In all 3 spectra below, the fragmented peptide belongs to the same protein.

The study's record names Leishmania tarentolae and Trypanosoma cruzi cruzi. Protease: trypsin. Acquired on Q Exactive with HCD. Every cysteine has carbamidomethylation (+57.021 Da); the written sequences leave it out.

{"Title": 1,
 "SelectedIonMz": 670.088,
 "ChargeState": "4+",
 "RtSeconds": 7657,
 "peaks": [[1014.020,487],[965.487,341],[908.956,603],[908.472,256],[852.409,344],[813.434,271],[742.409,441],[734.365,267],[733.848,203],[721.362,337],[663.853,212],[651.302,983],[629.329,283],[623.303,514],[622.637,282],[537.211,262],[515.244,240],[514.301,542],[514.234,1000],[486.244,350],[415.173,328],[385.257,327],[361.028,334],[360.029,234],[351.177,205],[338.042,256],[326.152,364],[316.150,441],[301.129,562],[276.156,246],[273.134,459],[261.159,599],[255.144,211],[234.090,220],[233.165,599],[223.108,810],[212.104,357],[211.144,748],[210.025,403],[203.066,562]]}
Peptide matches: {"HYNVHPLIFDDRGYHALDELPR": "secure"}
What each peak is:
385.257  y_3+
514.301  y_4+
629.329  y_5+
742.409  y_6+
813.434  y_7+
663.853  y_11++
721.362  y_12++
852.409  y_14++
908.956  y_15++
965.487  y_16++
1014.020  y_17++
301.129  b_2+
415.173  b_3+
514.234  b_4+
651.302  b_5+
326.152  b_5++
255.144  y_2-NH3+
273.134  a_2+
486.244  a_4+
623.303  a_5+
211.144  internal PL
233.165  internal IF-CO
261.159  internal IF
351.177  internal NVH

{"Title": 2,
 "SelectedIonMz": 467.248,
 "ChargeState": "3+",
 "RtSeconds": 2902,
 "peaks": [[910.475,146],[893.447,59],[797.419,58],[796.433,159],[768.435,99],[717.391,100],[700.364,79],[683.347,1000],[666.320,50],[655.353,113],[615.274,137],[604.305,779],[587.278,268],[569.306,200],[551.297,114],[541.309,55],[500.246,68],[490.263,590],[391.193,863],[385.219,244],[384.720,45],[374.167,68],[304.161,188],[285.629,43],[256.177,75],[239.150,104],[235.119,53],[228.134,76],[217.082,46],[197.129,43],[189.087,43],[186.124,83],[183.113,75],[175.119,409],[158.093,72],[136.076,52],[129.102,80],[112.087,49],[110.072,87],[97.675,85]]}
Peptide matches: {"VREPSNLNVSER": "secure"}
What each peak is:
175.119  y_1+
304.161  y_2+
391.193  y_3+
490.263  y_4+
604.305  y_5+
717.391  y_6+
256.177  b_2+
385.219  b_3+
569.306  b_5+
683.347  b_6+
796.433  b_7+
910.475  b_8+
158.093  y_1-NH3+
374.167  y_3-NH3+
587.278  y_5-NH3+
700.364  y_6-NH3+
239.150  b_2-NH3+
551.297  b_5-H2O+
666.320  b_6-NH3+
893.447  b_8-NH3+
541.309  a_5+
655.353  a_6+
768.435  a_7+
189.087  internal SE-CO
217.082  internal SE
228.134  internal NL
112.087  R-NH3 immonium

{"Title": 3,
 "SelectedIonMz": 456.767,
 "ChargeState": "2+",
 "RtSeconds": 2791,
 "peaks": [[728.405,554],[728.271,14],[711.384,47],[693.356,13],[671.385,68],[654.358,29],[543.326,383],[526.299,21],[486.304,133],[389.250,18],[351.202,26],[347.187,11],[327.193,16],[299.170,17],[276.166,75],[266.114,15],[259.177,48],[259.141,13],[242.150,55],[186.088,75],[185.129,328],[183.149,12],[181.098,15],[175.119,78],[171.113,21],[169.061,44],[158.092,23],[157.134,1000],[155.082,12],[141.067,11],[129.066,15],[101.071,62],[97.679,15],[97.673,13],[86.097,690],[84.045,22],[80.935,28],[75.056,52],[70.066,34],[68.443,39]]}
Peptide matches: {"ALGQGPITR": "secure"}
What each peak is:
175.119  y_1+
276.166  y_2+
389.250  y_3+
486.304  y_4+
543.326  y_5+
671.385  y_6+
728.405  y_7+
185.129  b_2+
242.150  b_3+
158.092  y_1-NH3+
259.141  y_2-NH3+
526.299  y_5-NH3+
654.358  y_6-NH3+
327.193  y_6-H2O++
711.384  y_7-NH3+
157.134  a_2+
155.082  internal GP
171.113  internal LG
186.088  internal GQ
299.170  internal LGQ
70.066  P immonium
84.045  Q-NH3 immonium
86.097  L/I immonium
101.071  Q immonium

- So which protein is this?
  TRUD domain-containing protein (LtaPh_1112700, A0A640KAZ6, Leishmania tarentolae).

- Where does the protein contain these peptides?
  ALGQGPITR (3-11), HYNVHPLIFDDRGYHALDELPR (217-238), VREPSNLNVSER (555-566).

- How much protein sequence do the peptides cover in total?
  The protein has 618 residues and they cover 43 of them (7%).